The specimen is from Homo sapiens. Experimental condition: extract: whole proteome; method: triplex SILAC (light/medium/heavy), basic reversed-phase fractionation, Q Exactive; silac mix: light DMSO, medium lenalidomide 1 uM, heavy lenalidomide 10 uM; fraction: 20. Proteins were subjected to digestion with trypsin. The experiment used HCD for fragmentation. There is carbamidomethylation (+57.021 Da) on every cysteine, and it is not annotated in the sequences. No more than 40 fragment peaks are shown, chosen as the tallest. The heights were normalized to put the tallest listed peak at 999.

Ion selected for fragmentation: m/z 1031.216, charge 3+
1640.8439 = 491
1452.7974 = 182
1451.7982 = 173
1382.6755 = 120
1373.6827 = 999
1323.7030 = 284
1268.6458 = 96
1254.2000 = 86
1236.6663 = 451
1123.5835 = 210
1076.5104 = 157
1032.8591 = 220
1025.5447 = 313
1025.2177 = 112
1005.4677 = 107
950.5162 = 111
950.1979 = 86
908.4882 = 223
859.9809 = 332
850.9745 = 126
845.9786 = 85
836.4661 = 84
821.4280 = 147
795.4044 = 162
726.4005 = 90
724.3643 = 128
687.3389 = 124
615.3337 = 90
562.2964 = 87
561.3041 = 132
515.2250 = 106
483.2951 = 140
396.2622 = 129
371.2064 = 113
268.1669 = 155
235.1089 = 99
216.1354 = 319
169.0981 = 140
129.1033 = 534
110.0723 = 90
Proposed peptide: QDDRPPLTSLLSKPAVPTVASSTDMLHSK
Match confidence: 90%
Modifications: none | Chemical formula: C133H223N37O45S | Monoisotopic mass: 3090.6019 Da | Matched intensity: 77% | Cleavages seen: 10 of 28 | From protein: Cytoskeleton-associated protein 5 (CKAP5, Q14008) | Location: 1953-1981 | Taxon: Homo sapiens | Precursor neutral mass: 3090.626 Da | Residues the ladder does not order: Q1-R4, P5-L10, P14-V16, P17-V19, S21-D24, M25-L26, H27-K29
Labelled peaks:
1373.68,y13
129.10,y1-H2O
1640.84,y16
1236.67,b11
859.98,b16++
216.14,y2-H2O
1025.54,parent-NH3+++
1323.70,b12
1123.58,b10
1452.80,b13 isotope
1451.80,b13
1076.51,y10
268.17,internal-PAV
169.10,internal-PA
396.26,internal-KPAV
850.97,b16-H2O++
687.34,y13++
371.21,y3
1025.22,parent-H2O+++
950.52,b18-NH3++
1005.47,y9
515.23,b4
110.07,Imm-H
726.40,b13++
615.33,y5
562.30,b10++